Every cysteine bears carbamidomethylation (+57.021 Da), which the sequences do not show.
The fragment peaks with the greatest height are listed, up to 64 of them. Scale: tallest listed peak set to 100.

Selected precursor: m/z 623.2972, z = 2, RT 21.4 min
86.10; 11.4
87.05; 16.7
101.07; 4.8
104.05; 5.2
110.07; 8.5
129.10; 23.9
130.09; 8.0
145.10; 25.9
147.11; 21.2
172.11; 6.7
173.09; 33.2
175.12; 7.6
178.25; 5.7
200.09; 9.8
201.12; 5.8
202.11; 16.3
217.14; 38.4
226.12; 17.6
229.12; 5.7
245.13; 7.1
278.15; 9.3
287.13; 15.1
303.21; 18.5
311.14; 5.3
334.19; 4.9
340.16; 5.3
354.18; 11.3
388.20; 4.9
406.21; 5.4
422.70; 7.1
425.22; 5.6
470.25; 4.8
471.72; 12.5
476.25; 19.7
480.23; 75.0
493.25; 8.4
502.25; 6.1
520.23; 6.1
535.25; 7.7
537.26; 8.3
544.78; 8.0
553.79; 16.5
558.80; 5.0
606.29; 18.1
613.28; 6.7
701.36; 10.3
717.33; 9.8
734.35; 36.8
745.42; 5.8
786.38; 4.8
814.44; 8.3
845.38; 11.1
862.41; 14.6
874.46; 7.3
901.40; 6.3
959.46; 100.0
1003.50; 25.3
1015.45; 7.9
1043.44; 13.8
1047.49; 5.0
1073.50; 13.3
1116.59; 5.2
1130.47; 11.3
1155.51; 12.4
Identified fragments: y1 +K at 147.11 | y2 +M at 278.15 | y3 +Q at 406.21 | y4 +E at 535.25 | y5 +A at 606.29 | y6 +Q at 734.35 | y7 +Q at 862.41 | y8 +P at 959.46 | y8²⁺ at 480.23 | y9 +N at 1073.50 | y9²⁺ at 537.26 | b2 +TA at 173.09 | b3 +N at 287.13 | y1-H2O at 129.10 | y1-NH3 at 130.09 | y3-H2O at 388.20 | y6-NH3 at 717.33 | y7-NH3 at 845.38 | y7-H2O²⁺ at 422.70 | y8-NH3²⁺ at 471.72 | a2 at 145.10 | int(PQ) at 226.12 | int(NPQ) at 340.16 | int(PQQ) at 354.18 | int(PQQA) at 425.22 | immonium N at 87.05 | immonium Q at 101.07 | immonium M at 104.05
Likeliest peptide: TANPQQAEQMK [confident]
Modified residues: none; Chemical formula: C50H84N16O19S; Theoretical neutral mass: 1244.5819 Da; Precursor error: -1.7 ppm; Cleavages seen: 9 of 10; Observed mass: 1244.580 Da

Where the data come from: Sample from Prevotella intermedia ATCC 25611 = DSM 20706. Recorded for this sample: strain: ATCC 25611. Digestion of the proteins employed trypsin. Recorded on Orbitrap Fusion Lumos.